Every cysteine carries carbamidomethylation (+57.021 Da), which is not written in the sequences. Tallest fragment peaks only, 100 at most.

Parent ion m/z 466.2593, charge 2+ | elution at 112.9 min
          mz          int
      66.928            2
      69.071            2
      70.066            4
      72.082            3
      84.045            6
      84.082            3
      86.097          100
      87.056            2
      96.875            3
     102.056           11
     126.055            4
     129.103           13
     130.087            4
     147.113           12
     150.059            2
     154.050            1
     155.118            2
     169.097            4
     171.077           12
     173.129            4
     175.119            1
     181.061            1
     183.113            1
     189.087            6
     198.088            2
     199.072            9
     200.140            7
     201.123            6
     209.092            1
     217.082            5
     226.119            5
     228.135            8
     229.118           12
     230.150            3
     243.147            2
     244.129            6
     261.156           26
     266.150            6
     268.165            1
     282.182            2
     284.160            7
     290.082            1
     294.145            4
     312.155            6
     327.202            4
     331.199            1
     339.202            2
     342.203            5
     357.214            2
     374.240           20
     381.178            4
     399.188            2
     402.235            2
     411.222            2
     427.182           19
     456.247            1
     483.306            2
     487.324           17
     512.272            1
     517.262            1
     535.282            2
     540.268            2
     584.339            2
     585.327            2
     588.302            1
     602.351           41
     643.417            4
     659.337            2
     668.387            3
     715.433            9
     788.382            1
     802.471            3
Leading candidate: ESIDLLNK
Confidence: 0.99
Other contenders: nothing close
Mods: none | Theoretical neutral mass: 930.5022 Da | Explained intensity: 78% | Bond coverage: 7 of 7 | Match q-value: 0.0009 | Measured neutral mass: 930.504 Da | Order not shown by the fragments: none
What each peak is:
86.097	L/I immonium
602.351	y5
261.156	y2
374.240	y3
427.182	b4-H2O
487.324	y4
129.103	y1-H2O
229.118	int ID
147.113	y1
102.056	a1
199.072	b2-H2O
715.433	y6
228.135	int LN
200.140	int LN-CO
244.129	y2-NH3
312.155	b3-H2O
201.123	int SI
189.087	a2
84.045	E-H2O immonium
342.203	int IDL
217.082	b2
173.129	int SI-CO
130.087	y1-NH3
84.082	K-NH3 immonium
802.471	y7
243.147	y2-H2O
540.268	b5-H2O
584.339	y5-H2O
585.327	y5-NH3
357.214	y3-NH3
87.056	N immonium
183.113	int SI-H2O
456.247	int DLLN

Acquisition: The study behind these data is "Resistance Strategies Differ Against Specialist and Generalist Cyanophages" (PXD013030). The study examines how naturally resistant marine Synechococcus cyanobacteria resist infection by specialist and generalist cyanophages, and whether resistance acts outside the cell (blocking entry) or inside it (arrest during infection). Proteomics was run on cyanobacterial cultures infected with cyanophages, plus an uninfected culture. Conditions of this sample: organism: Synechococcus; treatment: cyanophage infection. Protease for the digest: trypsin. Acquired on Q Exactive with HCD.